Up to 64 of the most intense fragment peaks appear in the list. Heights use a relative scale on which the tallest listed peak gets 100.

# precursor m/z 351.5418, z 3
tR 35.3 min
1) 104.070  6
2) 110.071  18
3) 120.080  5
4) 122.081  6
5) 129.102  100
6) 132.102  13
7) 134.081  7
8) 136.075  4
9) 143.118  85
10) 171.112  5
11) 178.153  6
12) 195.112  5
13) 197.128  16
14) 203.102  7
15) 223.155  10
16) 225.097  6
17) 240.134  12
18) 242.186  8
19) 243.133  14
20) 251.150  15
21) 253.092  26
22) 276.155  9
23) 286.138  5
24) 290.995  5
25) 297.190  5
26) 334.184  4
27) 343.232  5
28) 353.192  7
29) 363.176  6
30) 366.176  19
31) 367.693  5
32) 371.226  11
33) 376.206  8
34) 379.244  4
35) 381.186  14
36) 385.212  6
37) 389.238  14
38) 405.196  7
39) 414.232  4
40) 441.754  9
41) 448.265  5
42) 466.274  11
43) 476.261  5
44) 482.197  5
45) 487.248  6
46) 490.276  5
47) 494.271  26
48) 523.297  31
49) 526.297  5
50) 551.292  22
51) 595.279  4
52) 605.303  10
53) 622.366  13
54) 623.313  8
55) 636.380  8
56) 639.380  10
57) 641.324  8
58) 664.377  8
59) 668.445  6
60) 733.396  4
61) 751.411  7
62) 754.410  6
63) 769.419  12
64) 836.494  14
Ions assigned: immonium H = 110.071; y(1) = 132.102; a(2) = 143.118; b(2) = 171.112; y(2)-H2O = 243.133; int DHI = 366.176; y(3)-H2O = 371.226; int HIK = 379.244; int KDH = 381.186; y(3) = 389.238; b(4) = 414.232; y(7)++ = 441.754; int LKDH = 494.271; a(5) = 523.297; b(5) = 551.292; a(6) = 636.380; y(5) = 639.380; b(6) = 664.377; y(6) = 754.410
Best match: GLKDHIKEI
Probability: 0.50
Not ruled out: GLKDHLKEI (confidence 0.50)
The sequence fits with Ile and with Leu.

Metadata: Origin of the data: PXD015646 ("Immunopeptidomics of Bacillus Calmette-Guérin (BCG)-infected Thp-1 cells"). Experimental condition: organism: Homo sapiens infected with Mycobacterium bovis BCG; strain: THP-1; material: macrophage-like cells (PMA-differentiated); treatment: infection with BCG-GFP; extract: HLA class I-bound peptides (W6/32 immunoprecipitation); fraction: pooled even HPLC fractions. No protease was added before measurement. Tandem mass spectra were obtained on Orbitrap Fusion Lumos.